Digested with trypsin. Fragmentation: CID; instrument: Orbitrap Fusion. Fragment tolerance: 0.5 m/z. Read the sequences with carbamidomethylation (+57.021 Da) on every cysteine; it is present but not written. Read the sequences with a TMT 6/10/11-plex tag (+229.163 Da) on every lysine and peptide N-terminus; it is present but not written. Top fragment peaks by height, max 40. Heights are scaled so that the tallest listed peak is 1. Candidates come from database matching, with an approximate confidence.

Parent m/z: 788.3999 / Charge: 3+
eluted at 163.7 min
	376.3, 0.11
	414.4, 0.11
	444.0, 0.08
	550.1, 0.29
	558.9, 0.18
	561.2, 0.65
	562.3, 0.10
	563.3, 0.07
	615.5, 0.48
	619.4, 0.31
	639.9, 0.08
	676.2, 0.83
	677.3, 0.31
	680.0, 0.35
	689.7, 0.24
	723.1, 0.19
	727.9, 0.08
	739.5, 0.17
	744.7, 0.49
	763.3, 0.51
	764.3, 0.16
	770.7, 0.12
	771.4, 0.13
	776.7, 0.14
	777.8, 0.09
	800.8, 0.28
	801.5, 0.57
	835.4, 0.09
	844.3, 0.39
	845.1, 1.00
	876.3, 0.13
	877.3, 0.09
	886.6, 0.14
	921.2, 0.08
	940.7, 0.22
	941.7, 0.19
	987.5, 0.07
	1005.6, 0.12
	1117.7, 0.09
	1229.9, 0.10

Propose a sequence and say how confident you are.
ALPEVFTELEEISDPSSDR (confidence 99%)

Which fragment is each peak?
414.4 b2+
444.0 b6++
558.9 y10-H2O++ or b8++
561.2 y5+
562.3 y5+ 13C
615.5 b9++
676.2 y6+
677.3 y6+ 13C
680.0 b10++
739.5 b5+ or y13++
744.7 b11++
763.3 y7+
764.3 y7+ 13C
800.8 b12++
835.4 b13-H2O++
844.3 b13++
876.3 y8+
877.3 y8+ 13C
886.6 b6+
987.5 b7+
1005.6 y9+
1229.9 b9+

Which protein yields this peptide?
Uncharacterized protein (PAPYR_4018, A0ABQ8UPH4), residues 1611 to 1629.

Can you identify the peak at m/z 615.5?
m/z 615.5: b9++, the first 9 residues (ALPEVFTEL), charge 2+.

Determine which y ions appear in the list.
y5, y6, y7, y8 and y9.

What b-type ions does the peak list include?
b2, b6, b7, b9, b10, b11, b12 and b13.